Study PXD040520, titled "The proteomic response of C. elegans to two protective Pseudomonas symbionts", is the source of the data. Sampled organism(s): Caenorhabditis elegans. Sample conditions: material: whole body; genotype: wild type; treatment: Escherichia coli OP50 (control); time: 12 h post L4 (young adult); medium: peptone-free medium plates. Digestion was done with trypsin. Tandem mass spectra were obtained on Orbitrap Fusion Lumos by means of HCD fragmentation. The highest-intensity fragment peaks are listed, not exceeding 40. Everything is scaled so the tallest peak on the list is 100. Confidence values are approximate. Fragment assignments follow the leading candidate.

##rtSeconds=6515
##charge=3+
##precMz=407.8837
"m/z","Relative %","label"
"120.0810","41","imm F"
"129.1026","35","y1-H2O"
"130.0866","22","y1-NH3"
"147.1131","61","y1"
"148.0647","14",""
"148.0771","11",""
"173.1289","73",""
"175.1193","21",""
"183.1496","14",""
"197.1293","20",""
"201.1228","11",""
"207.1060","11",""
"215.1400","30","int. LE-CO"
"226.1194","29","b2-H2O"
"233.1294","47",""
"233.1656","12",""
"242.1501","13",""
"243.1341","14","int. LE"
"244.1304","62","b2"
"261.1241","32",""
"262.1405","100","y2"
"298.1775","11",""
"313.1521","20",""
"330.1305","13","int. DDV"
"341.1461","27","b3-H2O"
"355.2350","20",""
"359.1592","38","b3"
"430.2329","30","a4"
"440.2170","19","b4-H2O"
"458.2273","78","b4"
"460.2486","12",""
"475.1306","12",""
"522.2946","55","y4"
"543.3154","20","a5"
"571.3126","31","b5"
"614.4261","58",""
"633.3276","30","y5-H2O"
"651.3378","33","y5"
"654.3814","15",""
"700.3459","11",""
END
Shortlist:
* KDDVLELFDK (0.99)
Theoretical neutral mass: 1220.6289 Da
Share of listed intensity explained: 64%
From protein: Insulin-degrading enzyme (CELE_F44E7.4, O16249)
Species: Caenorhabditis elegans
Neutral mass: 1220.629 Da
Order not shown by the fragments: K1-D2, L7-F8